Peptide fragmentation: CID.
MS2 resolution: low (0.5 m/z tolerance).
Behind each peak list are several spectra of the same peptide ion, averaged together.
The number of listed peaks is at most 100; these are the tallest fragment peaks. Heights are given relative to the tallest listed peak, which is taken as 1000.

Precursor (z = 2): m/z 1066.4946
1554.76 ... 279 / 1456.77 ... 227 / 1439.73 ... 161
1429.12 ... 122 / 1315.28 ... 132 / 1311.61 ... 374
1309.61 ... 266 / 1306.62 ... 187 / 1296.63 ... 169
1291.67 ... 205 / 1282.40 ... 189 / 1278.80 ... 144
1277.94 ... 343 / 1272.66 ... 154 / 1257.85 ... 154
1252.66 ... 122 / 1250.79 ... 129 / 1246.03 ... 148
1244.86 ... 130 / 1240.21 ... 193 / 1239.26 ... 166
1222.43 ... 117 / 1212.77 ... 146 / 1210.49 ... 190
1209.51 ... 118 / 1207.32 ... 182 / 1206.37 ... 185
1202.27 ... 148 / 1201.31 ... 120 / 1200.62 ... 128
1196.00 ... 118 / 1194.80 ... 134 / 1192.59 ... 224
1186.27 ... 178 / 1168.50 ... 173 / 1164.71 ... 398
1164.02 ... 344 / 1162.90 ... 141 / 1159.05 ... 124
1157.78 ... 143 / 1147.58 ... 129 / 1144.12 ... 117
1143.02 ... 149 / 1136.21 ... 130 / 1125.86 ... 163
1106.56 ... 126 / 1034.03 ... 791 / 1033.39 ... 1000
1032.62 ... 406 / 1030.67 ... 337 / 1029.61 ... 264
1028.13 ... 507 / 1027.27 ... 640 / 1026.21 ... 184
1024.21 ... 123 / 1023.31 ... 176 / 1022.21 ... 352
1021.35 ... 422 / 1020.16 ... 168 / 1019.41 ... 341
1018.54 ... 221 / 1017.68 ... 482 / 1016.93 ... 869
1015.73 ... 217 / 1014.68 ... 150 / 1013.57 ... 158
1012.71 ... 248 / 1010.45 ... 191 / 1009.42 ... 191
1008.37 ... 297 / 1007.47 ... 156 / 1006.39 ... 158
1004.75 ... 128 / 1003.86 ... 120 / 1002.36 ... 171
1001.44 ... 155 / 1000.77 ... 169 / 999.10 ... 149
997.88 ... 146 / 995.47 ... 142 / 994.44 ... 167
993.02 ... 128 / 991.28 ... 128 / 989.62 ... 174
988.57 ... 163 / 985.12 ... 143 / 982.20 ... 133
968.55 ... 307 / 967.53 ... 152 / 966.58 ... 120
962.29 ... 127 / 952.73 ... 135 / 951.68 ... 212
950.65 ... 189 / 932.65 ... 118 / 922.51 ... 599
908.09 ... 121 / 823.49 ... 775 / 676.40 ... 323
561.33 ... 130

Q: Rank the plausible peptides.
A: TSELFDQFLEVFDEQER 99%

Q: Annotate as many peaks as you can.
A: 561.33 [y4+], 676.40 [y5+ +D], 823.49 [y6+ +F], 922.51 [y7+ +V], 1164.71 [y9+ +LE], 1311.61 [y10+ +F], 1439.73 [y11+ +Q], 1554.76 [y12+ +D], 908.09 [y14++ +LF], 968.55 [b8+], 1456.77 [b12+], 1147.58 [y9-NH3+], 1192.59 [b10-H2O+], 1291.67 [b11-H2O+]

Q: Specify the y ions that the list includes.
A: y4, y5, y6, y7, y9, y10, y11, y12 and y14.

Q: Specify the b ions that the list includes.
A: b8 and b12.

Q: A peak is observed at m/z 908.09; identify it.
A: The peak at m/z 908.09 is the ion y14++, which here means the last 14 residues (LFDQFLEVFDEQER), charge 2+.